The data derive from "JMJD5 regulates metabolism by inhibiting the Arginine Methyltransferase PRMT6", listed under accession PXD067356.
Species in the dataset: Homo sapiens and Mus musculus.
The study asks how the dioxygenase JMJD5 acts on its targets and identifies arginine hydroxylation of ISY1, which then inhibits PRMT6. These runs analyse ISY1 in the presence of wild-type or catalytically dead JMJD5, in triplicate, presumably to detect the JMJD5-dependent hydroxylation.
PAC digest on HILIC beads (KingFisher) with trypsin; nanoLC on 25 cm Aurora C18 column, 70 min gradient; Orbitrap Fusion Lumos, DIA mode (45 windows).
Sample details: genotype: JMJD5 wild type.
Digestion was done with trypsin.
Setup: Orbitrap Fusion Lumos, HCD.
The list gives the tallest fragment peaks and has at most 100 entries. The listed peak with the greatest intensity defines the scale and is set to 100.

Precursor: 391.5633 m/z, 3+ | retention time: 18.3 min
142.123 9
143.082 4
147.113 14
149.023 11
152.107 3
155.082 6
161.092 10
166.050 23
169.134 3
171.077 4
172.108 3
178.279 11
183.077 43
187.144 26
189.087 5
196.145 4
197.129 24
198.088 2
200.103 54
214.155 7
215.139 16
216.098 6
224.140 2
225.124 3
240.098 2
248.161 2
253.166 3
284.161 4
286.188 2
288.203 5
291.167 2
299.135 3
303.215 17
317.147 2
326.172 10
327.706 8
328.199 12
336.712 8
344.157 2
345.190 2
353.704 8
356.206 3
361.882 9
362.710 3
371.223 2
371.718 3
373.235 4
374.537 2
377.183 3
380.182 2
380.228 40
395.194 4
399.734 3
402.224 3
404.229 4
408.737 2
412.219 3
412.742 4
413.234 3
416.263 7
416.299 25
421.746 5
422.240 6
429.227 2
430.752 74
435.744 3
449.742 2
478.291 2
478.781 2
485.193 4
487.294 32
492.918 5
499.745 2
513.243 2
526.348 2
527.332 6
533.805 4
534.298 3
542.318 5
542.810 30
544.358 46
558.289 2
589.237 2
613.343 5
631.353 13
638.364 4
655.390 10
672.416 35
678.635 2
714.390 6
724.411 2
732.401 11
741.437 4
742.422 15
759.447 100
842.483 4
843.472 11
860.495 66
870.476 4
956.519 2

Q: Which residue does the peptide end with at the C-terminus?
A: Lysine, i.e. K.

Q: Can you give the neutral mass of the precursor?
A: 1171.668 Da. Working: subtract the proton mass 1.00728 from the m/z, then multiply by 3.

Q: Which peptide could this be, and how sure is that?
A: AQITSQQLRK
Posterior probability: 99%

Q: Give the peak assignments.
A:
  759.447 y6
  430.752 y7^2
  860.495 y7
  200.103 b2
  544.358 y4
  183.077 b2-NH3
  380.228 y6^2
  672.416 y5
  487.294 y8^2
  542.810 y9-NH3^2
  187.144 int(IT-CO)
  416.299 y3
  197.129 int(IT-H2O)
  303.215 y2
  215.139 int(IT)
  742.422 y6-NH3
  147.113 y1
  328.199 y5-NH3^2
  843.472 y7-NH3
  655.390 y5-NH3
  161.092 int(TS-CO)
  336.712 y5^2
  422.240 y7-NH3^2
  216.098 int(SQ)
  527.332 y4-NH3
  189.087 int(TS)
  542.318 y9-H2O^2
  421.746 y7-H2O^2
  870.476 b8
  741.437 y6-H2O
  842.483 y7-H2O
  171.077 int(TS-H2O)
  172.108 a2
  299.135 int(TSQ-H2O)
  371.718 y6-NH3^2
  286.188 y2-NH3
  526.348 y4-H2O
  478.291 y8-H2O^2
  344.157 int(SQQ)
  317.147 int(TSQ)
  198.088 int(SQ-H2O)
  371.223 y6-H2O^2
  478.781 y8-NH3^2

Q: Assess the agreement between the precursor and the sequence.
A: Against the calculated m/z of 391.5630, the error is +0.6 ppm.